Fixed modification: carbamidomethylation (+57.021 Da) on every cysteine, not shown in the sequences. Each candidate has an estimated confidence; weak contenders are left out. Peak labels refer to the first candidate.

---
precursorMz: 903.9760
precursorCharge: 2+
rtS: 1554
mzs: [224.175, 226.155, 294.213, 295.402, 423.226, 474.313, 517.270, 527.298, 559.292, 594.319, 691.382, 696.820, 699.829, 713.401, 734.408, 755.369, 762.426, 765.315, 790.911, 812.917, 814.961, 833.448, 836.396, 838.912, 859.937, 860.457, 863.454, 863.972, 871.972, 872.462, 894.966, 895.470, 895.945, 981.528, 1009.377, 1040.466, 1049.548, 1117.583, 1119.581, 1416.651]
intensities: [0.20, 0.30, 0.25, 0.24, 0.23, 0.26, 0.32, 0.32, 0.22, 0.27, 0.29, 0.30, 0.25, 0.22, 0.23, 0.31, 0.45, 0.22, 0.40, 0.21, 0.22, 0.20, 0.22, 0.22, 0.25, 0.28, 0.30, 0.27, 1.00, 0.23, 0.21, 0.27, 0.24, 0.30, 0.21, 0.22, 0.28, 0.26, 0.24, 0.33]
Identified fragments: 762.43: y7 | 1416.65: b14-H2O | 691.38: y6 | 860.46: b8 | 895.47: p-NH3^2 | 1119.58: y11 | 894.97: p-H2O^2 | 833.45: y8 | 224.18: b2-H2O
Candidate: KLALDM(ox)ATNAACASLLK 90%
Modifications: oxidation on M6
Calculated mass: 1805.9379 Da
Precursor error: -0.3 ppm
Intensity explained: 22%
Bond coverage: 5 of 16
Source protein: Osteoclast-stimulating factor 1 (Ostf1, Q62422)
Location: 174-190

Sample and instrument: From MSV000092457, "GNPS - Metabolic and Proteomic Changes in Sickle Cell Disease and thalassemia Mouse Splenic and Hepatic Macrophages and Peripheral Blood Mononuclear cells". In terms of species, the sample is from Mus musculus. Experimental condition: material: spleen macrophages; health: beta-thalassemia; genotype: Hbbth3/+ (heterozygous beta1/beta2 globin deletion). Proteins were cut into peptides with trypsin. MS instrument: timsTOF Pro 2.